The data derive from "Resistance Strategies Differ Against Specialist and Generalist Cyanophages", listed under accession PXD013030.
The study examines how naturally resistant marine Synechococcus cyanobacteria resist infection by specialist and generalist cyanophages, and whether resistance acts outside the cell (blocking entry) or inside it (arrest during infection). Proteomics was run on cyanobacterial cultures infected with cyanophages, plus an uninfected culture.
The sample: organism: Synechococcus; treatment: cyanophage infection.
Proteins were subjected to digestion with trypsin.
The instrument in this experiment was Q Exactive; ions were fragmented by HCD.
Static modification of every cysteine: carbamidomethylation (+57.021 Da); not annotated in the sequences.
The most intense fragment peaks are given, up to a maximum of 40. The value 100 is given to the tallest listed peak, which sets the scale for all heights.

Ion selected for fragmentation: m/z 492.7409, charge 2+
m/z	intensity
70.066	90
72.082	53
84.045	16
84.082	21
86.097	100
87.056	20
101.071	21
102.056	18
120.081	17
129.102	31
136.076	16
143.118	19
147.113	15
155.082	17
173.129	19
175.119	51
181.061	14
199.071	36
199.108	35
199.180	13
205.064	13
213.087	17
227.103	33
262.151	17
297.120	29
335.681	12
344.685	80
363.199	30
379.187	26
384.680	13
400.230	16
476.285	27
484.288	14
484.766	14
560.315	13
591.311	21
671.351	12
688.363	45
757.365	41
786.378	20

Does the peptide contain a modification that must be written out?
Yes, modified as follows: cyclisation to pyroglutamate on the N-terminus.

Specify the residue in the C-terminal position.
R (arginine).

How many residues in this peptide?
Length: 9 residues.

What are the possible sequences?
[Gln->pyro-Glu]-QANPDLTSR (confident)

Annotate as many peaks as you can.
70.066 immonium P
84.045 a1
86.097 immonium L/I
87.056 immonium N
101.071 immonium Q
155.082 a2
175.119 y1
213.087 int(PD)
262.151 y2
297.120 b3
335.681 y6-H2O++
344.685 y6++
363.199 y3
476.285 y4
591.311 y5
688.363 y6

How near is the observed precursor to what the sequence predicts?
The m/z should be 492.7409 in theory, so the error is 0.0 ppm.

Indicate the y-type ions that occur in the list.
y1, y2, y3, y4, y5 and y6.